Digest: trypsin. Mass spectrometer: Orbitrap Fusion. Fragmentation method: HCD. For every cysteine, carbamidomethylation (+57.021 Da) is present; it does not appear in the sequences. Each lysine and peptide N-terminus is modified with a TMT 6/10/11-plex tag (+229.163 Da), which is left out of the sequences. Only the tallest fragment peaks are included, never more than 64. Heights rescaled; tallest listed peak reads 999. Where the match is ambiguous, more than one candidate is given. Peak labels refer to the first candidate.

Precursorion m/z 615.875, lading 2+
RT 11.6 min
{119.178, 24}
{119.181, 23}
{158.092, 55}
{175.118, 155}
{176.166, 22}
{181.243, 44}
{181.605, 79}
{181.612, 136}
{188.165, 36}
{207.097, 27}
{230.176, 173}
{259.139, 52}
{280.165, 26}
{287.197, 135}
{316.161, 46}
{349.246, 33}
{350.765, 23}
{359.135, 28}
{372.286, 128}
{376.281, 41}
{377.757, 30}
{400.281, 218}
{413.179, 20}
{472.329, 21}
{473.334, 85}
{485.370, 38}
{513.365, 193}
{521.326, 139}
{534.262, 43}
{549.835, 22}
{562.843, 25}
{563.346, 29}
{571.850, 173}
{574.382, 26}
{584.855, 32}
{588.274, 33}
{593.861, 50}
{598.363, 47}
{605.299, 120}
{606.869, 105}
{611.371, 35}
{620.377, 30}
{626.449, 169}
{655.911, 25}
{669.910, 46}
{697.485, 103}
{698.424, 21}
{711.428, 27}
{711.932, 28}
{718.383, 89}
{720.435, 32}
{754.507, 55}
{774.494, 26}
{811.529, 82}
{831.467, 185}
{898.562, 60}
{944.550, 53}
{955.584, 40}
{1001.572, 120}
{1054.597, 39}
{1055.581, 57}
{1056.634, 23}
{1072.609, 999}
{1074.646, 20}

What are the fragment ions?
400.281: b2 | 513.365: b3 | 831.467: y9 | 626.449: b4 | 175.118: y1 | 287.197: b1 | 372.286: a2 | 605.299: y7 | 606.869: precursor-H2O++ | 697.485: b5 | 718.383: y8 | 811.529: b7 | 898.562: b8 | 158.092: y1-NH3 | 754.507: b6 | 944.550: y10 | 259.139: y2-NH3 | 316.161: y3-NH3 | 534.262: y6 | 955.584: b9 | 485.370: a3 | 588.274: y7-NH3 | 1056.634: b10

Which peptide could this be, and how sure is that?
GIILAGGSGTR
Confidence in the match: firm
Other candidates: none

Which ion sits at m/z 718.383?
The peak at m/z 718.383 is assigned to y8, which represents the last 8 residues (LAGGSGTR), charge 1+.

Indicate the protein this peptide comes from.
Glucose-1-phosphate thymidylyltransferase 1 (rfbA, P37744), residues 6 to 16; the same sequence is also encoded elsewhere (other genes: 1).

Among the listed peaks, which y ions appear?
y1, y6, y7, y8, y9 and y10.